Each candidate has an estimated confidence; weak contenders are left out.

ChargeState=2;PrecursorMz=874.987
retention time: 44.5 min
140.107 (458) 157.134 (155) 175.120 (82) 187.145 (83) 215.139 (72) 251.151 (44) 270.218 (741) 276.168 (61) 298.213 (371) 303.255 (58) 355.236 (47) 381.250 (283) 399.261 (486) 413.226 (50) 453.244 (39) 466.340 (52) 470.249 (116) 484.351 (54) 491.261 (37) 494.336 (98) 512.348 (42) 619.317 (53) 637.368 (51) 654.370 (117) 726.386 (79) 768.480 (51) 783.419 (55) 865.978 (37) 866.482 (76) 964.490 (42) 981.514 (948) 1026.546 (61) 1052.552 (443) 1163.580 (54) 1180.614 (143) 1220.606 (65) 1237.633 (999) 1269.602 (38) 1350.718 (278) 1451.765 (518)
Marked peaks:
- 157.134: a1+
- 175.120: y1+
- 187.145: internal IT-CO
- 215.139: internal IT
- 270.218: a2+
- 276.168: y2+
- 298.213: b2+
- 381.250: b3-H2O+
- 399.261: b3+
- 413.226: y3+
- 470.249: y4+
- 484.351: a4+
- 491.261: y8++
- 494.336: b4-H2O+
- 512.348: b4+
- 619.317: y11++
- 654.370: y5+
- 726.386: y13++
- 783.419: y6+
- 865.978: p-H2O++
- 866.482: p-NH3++
- 964.490: y8-NH3+
- 981.514: y8+
- 1052.552: y9+
- 1163.580: y10-NH3+
- 1180.614: y10+
- 1220.606: y11-NH3+
- 1237.633: y11+
- 1350.718: y12+
- 1451.765: y13+
Best hit: K[Propionyl]ITIGQAPTEK[Propionyl]GHTR
Estimated probability: 0.85
Could also be: [Propionyl]-KITIGQAPTEK[Propionyl]GHTR, probability 0.05
The fragments leave the site open.
Modifications: propionylation on K1 and propionylation on K11 | Monoisotopic mass: 1747.9581 Da | Share of listed intensity explained: 88% | Cleavages seen: 12 of 14 | Protein's organism: Homo sapiens | Measured neutral mass: 1747.959 Da

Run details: The sample derives from Homo sapiens. Digestion was done with trypsin. Run on Q Exactive HF, fragmented with HCD.